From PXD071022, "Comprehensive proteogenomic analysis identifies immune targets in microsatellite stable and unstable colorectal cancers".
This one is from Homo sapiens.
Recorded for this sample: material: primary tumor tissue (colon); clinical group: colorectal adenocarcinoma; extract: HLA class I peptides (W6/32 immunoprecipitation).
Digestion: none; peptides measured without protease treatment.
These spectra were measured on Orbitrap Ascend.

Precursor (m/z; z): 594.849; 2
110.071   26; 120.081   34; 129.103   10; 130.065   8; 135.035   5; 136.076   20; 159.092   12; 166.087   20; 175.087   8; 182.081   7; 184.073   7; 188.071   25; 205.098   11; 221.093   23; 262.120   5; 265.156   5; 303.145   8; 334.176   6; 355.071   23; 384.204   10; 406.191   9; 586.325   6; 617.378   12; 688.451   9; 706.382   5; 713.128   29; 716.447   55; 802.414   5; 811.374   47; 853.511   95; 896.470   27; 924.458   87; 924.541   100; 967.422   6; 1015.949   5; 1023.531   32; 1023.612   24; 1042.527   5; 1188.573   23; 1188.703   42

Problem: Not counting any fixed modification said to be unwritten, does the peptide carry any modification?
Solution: No, nothing to report.

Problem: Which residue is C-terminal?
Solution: It is phenylalanine (F).

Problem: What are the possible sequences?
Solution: RYLAIVHAVF [almost certain, 99%]

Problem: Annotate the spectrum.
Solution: 110.071: imm. H, 120.081: imm. F, 136.076: imm. Y, 166.087: y1+, 265.156: y2+, 303.145: b2-NH3+, 617.378: b5+, 688.451: a6+, 716.447: b6+, 853.511: b7+, 924.541: b8+, 1023.612: b9+

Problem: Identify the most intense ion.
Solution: The ion observed at m/z 924.541 is b8+. It represents the first 8 residues (RYLAIVHA), charge 1+.

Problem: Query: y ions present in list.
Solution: y1 and y2.

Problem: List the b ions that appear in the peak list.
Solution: b5, b6, b7, b8 and b9.

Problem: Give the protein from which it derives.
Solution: C-C chemokine receptor type 4 (CCR4, P51679), residues 135 to 144 (other genes whose proteins hold it: 3).